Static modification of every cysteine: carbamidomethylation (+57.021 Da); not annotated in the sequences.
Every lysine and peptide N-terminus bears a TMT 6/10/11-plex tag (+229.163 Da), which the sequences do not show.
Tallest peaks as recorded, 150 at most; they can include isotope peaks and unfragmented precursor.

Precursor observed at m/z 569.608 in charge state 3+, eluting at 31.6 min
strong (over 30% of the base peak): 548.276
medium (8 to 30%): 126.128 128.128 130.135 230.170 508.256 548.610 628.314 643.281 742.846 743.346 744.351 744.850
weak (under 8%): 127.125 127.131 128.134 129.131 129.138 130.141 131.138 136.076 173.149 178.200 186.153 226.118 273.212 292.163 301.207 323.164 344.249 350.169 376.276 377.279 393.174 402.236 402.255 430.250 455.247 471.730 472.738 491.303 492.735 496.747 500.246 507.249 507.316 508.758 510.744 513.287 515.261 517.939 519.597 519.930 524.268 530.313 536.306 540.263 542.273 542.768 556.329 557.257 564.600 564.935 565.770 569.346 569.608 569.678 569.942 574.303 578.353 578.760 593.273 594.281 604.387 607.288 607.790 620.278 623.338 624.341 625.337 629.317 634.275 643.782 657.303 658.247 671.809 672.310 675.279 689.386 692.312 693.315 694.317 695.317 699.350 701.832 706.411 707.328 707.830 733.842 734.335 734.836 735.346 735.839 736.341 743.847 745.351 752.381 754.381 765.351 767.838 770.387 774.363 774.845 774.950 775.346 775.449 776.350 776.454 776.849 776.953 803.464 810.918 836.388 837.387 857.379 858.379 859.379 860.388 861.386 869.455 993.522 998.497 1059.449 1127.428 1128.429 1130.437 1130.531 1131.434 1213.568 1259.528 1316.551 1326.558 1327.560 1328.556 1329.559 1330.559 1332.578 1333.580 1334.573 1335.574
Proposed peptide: AEM(+15.99)DAAVESCK with a sodium ion in place of a proton (+21.982 Da); the site is not settled, fairly confident
Protein's organism: Mus musculus
Precursor neutral mass: 1705.802 Da
Matched peaks:
m/z 126.13: reporter
m/z 127.13: reporter
m/z 127.13: reporter
m/z 128.13: reporter
m/z 128.13: reporter
m/z 129.13: reporter
m/z 129.14: reporter
m/z 130.14: reporter
m/z 130.14: reporter
m/z 131.14: reporter
m/z 230.17: intact tag
m/z 273.21: a1+
m/z 301.21: b1+
m/z 376.28: y1+
m/z 377.28: y1+ isotope
m/z 402.26: a2+
m/z 430.25: b2+
m/z 508.26: y7++
m/z 508.76: y7++ isotope
m/z 513.29: b3-CH4SO+
m/z 536.31: y2+
m/z 548.28: prec-CH4SO+++
m/z 548.61: prec-CH4SO+++ isotope
m/z 557.26: y8-NH3++
m/z 565.77: y8++
m/z 569.61: prec+++
m/z 569.94: prec+++ isotope
m/z 623.34: y3+
m/z 624.34: y3+ isotope
m/z 628.31: b4-CH4SO+
m/z 629.32: b4-CH4SO+ isotope
m/z 692.31: b4+
m/z 693.32: b4+ isotope
m/z 694.32: b4+ 2nd isotope
m/z 695.32: b4+ 3rd isotope
m/z 699.35: b5-CH4SO+
m/z 770.39: b6-CH4SO+
m/z 774.36: y4+
m/z 869.46: b7-CH4SO+
m/z 1130.53: y8+
m/z 1213.57: y9-CH4SO+

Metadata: The sample was taken from Mus musculus. Recorded for this sample: run type: fraction series; material: liver; genotype: Hlcs floxed; time: 24 h fasted; tmt mix: eGFP-injected control and iCre-injected Hlcs liver knockout; fraction: 9. Digestion protease: trypsin. The instrument was Orbitrap Fusion Lumos, and the fragmentation method was HCD.